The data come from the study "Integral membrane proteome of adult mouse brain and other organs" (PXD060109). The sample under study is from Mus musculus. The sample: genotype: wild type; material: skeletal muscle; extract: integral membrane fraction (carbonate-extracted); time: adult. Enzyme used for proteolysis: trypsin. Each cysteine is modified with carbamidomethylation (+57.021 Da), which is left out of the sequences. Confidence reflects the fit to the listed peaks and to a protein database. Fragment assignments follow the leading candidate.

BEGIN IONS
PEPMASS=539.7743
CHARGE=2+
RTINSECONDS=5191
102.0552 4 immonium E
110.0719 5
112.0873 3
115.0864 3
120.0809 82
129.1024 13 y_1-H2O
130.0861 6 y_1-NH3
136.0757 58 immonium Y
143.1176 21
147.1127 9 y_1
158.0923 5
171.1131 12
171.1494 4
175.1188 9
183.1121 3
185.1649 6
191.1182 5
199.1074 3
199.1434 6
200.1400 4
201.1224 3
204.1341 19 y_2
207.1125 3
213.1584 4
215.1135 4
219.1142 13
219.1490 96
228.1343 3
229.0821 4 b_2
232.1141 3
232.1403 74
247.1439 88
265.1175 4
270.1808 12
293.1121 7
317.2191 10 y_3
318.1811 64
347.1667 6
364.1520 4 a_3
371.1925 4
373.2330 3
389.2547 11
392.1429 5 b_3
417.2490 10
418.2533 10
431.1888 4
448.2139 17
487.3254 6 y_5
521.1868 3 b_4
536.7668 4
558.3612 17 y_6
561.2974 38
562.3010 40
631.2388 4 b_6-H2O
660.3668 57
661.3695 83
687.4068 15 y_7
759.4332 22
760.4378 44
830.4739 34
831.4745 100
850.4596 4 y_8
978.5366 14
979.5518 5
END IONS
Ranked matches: {"(fo)-EAYEAGLIGK": "toss-up, 40%", "none of these": "toss-up, 60%"}
Precursor neutral mass: 1077.534 Da